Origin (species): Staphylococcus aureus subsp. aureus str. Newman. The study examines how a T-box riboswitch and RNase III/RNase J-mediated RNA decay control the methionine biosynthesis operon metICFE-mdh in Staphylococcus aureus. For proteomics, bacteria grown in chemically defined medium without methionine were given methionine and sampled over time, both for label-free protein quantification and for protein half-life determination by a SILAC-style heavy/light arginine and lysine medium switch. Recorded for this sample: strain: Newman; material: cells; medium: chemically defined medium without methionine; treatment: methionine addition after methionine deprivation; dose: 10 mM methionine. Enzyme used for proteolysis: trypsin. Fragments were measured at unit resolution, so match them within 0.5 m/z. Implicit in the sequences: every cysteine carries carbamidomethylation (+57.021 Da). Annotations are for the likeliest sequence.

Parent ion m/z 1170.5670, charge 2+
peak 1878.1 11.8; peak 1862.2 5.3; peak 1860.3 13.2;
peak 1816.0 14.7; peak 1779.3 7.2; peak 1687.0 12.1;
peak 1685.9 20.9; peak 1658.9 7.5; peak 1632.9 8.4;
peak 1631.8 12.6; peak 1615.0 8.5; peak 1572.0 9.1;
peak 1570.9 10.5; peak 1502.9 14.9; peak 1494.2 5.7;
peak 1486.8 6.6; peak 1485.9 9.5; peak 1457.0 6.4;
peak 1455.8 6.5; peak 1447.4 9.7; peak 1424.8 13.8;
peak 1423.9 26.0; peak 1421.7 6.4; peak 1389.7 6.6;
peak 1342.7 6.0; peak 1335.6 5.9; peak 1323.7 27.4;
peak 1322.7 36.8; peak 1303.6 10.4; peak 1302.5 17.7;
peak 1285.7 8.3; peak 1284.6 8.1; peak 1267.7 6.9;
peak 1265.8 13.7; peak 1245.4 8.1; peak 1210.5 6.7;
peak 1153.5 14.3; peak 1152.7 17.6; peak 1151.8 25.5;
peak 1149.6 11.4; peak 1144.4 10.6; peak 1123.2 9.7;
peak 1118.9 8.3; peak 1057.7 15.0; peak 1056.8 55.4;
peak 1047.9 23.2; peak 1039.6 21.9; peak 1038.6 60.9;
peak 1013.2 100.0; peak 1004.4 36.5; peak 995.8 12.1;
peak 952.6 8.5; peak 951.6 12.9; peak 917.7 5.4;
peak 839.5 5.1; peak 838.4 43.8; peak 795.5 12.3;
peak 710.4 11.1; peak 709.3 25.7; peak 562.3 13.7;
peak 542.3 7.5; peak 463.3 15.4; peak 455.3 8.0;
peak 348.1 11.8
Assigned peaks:
348.1: y2 +YR(+10.01)
463.3: y3 +D
562.3: y4 +V
709.3: y5 +F
838.4: y6 +E
951.6: y7 +L
1038.6: y8 +S
1151.8: y9 +L
1265.8: y10 +N
1322.7: y11 +G
1423.9: y12 +T
1570.9: y13 +F
1685.9: y14 +D
1013.2: y17++ +PIE
1056.8: y18++ +S
917.7: b8
1302.5: b12
1389.7: b13 +S
1502.9: b14 +L
1631.8: b15 +E
1878.1: b17 +FV
1004.4: y17-H2O++
1284.6: b12-H2O
1285.7: b12-NH3
1485.9: b14-NH3
1615.0: b15-NH3
710.4: y5 M+1
839.5: y6 M+1
952.6: y7 M+1
1039.6: y8 M+1
1152.7: y9 M+1
1303.6: b12 M+1
1323.7: y11 M+1
1424.8: y12 M+1
1486.8: b14-NH3 M+1
1572.0: y13 M+1
1632.9: b15 M+1
1687.0: y14 M+1
Peptide: DISPIEDFTGNLSLEFVDYR(+10.01) (very high, 99%)
Molecular formula: C99[13C]6H156N20[15N]4O36; Monoisotopic mass: 2339.1197 Da; Precursor mass error: -0.1 ppm; Matched intensity: 75%; Bonds covered: 15 of 19; Source protein: DNA-directed RNA polymerase subunit beta (rpoB, A6QEJ4)